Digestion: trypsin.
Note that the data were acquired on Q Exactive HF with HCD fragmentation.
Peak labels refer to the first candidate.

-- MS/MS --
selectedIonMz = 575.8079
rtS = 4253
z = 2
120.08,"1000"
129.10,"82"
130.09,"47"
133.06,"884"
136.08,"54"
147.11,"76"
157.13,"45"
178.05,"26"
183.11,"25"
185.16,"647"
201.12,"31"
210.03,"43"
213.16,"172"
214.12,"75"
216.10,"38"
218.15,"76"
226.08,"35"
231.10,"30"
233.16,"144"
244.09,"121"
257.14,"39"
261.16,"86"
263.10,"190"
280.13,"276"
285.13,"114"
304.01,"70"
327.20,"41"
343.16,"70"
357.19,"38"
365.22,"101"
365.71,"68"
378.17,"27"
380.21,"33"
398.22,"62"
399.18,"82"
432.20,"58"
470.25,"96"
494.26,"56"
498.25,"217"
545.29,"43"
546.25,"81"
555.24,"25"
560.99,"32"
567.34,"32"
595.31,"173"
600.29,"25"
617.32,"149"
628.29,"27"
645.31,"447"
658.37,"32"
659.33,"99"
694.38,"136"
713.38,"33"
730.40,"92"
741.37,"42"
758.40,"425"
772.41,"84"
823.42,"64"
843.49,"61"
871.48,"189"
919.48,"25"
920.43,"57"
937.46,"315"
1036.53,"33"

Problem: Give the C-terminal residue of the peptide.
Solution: N = asparagine.

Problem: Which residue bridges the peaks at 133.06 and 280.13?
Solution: Here the gap is 147.07, a match for phenylalanine (F) with its residue mass of 147.07.

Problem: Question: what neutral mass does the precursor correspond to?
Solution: Take the m/z, subtract 1.00728, multiply what remains by 2, and you get 1149.601 Da.

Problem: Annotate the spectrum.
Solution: 133.06 y1 | 280.13 y2 | 214.12 b2 | 498.25 b4 | 645.31 b5 | 758.40 b6 | 871.48 b7 | 263.10 y2-NH3 | 628.29 b5-NH3 | 741.37 b6-NH3 | 470.25 a4 | 617.32 a5 | 730.40 a6 | 843.49 a7 | 233.16 int(FI-CO) | 257.14 int(FH-CO) | 261.16 int(FI) | 285.13 int(FH) | 398.22 int(HFI) | 399.18 int(NFH) | 432.20 int(FHF) | 545.29 int(FHFI) | 546.25 int(NFHF) | 120.08 F immonium

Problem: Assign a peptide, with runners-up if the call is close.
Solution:
1. VNFHFILFN (95%)